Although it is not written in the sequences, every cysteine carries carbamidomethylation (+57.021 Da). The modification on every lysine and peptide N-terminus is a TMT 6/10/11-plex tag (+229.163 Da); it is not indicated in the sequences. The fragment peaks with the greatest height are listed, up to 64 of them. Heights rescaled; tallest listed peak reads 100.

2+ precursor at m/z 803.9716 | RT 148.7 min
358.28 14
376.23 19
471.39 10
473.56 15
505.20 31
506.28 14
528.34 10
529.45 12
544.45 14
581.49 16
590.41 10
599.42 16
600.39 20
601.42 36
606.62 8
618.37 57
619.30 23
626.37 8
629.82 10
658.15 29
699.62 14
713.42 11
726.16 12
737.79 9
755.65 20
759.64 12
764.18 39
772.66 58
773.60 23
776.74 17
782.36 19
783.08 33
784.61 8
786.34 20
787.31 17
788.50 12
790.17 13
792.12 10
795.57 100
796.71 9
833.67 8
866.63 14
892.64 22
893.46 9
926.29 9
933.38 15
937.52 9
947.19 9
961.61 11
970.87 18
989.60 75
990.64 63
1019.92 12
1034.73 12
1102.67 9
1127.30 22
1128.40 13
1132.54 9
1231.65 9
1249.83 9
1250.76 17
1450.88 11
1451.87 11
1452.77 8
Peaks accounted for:
- 376.23: y1 +K
- 606.62: y3 +MV
- 764.18: y5 +SA
- 892.64: y6 +Q
- 989.60: y7 +P
- 1102.67: y8 +L
- 1249.83: y9 +F
- 505.20: b2 +QF
- 618.37: b3 +L
- 1132.54: b8
- 1231.65: b9 +V
- 600.39: b3-H2O
- 601.42: b3-NH3
- 590.41: a3
- 358.28: b1 or y1-H2O
- 506.28: b2 iso1
- 619.30: b3 iso1
- 893.46: y6 iso1
Ranking:
* QFLPQSAMVK [99%]
Modified residues: only the fixed ones
Molecular formula: C68[13C]8H125N15[15N]2O18S
Error: -2.0 ppm
Intensity explained: 34%
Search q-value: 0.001
Source protein: Lysosomal acid lipase/cholesteryl ester hydrolase (Lipa, Q64194)
Residues: 230-239
Species: Rattus norvegicus

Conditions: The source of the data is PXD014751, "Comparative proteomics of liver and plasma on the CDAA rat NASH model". Derived from Rattus norvegicus. Sample conditions: strain: Han Wistar (RjHan:WI); time: 12 weeks on diet; diet: CDAA and CSAA animals mixed in one TMT plex. Protease used: trypsin. Run on Orbitrap Fusion Lumos, fragmented with CID. Expect fragment mass errors of up to 0.5 m/z.